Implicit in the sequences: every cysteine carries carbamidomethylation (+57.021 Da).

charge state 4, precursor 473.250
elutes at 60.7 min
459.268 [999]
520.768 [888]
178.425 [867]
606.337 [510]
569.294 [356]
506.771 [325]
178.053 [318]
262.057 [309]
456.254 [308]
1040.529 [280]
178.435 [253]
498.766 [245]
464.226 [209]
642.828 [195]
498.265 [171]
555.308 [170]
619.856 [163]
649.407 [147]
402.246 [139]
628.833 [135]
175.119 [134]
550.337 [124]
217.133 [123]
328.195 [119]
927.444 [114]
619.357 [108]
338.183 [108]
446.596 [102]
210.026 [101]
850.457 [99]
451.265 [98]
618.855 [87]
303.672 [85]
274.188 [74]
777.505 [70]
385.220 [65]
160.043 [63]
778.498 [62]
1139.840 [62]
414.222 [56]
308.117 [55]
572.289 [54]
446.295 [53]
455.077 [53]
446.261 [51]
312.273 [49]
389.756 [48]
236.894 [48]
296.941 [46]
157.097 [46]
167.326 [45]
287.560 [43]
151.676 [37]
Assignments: 175.119 y1; 274.188 y2; 402.246 y3; 459.268 y4; 606.337 y5; 303.672 y5++; 850.457 y7; 927.444 b8; 464.226 b8++; 1040.529 b9; 520.768 b9++; 569.294 b10++; 642.828 b11++; 385.220 y3-NH3
Interpretation: VDSHFRQGIPFFGQVR (99%)
Intensity explained: 44% | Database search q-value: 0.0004 | Residues the ladder does not order: V1-G8

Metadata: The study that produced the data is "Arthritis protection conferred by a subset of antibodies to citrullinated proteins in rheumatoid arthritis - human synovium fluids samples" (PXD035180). Biological source: Homo sapiens. Experimental condition: material: synovial fluid, immunoprecipitated; clinical group: rheumatoid arthritis. Enzyme: trypsin. Fragmentation was carried out by HCD, with Orbitrap Fusion Lumos as the instrument.